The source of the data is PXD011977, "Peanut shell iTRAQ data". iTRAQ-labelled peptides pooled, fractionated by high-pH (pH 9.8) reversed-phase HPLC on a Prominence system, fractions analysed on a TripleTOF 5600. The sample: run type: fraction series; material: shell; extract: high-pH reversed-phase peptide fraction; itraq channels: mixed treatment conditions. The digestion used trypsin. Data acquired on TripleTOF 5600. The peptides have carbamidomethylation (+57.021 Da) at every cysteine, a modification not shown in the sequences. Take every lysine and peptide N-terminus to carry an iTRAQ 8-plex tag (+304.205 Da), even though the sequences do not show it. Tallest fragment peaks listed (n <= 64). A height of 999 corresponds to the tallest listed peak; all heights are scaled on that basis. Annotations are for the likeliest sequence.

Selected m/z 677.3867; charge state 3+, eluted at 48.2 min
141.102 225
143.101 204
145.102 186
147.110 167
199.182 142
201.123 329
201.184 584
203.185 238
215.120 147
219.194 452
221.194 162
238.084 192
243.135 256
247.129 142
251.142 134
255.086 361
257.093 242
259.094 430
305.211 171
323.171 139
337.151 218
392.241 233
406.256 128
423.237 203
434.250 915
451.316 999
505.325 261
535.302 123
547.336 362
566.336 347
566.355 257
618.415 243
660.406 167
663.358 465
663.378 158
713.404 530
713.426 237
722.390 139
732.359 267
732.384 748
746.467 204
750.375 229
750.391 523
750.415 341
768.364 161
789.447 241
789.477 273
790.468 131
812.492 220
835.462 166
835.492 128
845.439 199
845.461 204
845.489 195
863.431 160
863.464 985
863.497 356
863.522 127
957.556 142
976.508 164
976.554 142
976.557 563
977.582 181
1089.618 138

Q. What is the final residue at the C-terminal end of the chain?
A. K, lysine.

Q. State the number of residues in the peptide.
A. The peptide is 12 residues long.

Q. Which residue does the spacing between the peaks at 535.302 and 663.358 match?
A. The spacing of 128.056 matches glutamine (Q), whose residue mass is 128.059.

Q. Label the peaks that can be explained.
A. y1 +K at 451.316, y2 +D at 566.336, y3 +F at 713.404, y4 +V at 812.492, b1 +E at 434.250, b2 +T at 535.302, b3 +Q at 663.358, b4 +S at 750.391, b5 +L at 863.464, b6 +I at 976.557, b4-H2O at 732.384, b5-H2O at 845.461, a1 at 406.256, a4 at 722.390, tag ion at 305.211

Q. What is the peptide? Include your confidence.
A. ETQSLILEVFDK, 99%

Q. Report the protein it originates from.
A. Synaptotagmin (Ahy_A02g005277, A0A445E687), residues 324 to 335; number of other genes with the same peptide: 1.

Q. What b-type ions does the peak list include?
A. b1, b2, b3, b4, b5 and b6.

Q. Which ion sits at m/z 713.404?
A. m/z 713.404 corresponds to y3, i.e. the last 3 residues (FDK), charge 1+.

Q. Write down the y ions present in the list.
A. y1, y2, y3 and y4.